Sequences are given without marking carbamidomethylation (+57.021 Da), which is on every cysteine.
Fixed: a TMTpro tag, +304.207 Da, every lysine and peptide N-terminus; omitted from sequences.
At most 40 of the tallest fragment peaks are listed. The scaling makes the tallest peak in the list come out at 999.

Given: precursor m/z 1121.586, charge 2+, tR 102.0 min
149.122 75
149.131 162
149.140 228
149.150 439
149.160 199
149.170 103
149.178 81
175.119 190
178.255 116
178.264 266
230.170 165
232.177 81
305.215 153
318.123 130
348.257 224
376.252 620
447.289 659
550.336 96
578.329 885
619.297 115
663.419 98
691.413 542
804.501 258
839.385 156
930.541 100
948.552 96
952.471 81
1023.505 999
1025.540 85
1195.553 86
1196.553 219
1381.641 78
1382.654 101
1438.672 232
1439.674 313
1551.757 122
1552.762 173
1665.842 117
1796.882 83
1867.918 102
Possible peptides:
- AAMLLGSVGDALGYGNICR [0.99]
Formula: C90[13C]7H161N25[15N]2O29S2 | Monoisotopic mass: 2241.1570 Da | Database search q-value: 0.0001 | Source protein: Inactive ADP-ribosyltransferase ARH2 (Adprhl1, Q8BGK2) | Position in protein: 6-24 | Protein's organism: Mus musculus | Precursor neutral mass: 2241.157 Da
Peak labels:
mz,ion
175.119,y1 +R
619.297,y5
839.385,y7 +GY
952.471,y8 +L
1023.505,y9 +A
1195.553,y11 +GD
1438.672,y14 +GSV
1551.757,y15 +L
376.252,b1 +A
447.289,b2 +A
578.329,b3 +M
691.413,b4 +L
804.501,b5 +L
948.552,b7 +GS
318.123,y2-NH3
930.541,b7-H2O
348.257,a1
550.336,a3
663.419,a4
305.215,cleaved tag
1439.674,y14+i
1552.762,y15+i

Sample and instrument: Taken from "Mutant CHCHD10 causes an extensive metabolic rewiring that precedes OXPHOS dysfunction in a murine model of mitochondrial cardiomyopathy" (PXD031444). Organism: Mus musculus. Sample conditions: material: heart. For digestion, trypsin was used. Mass spectrometer Orbitrap Fusion Lumos, fragmentation HCD.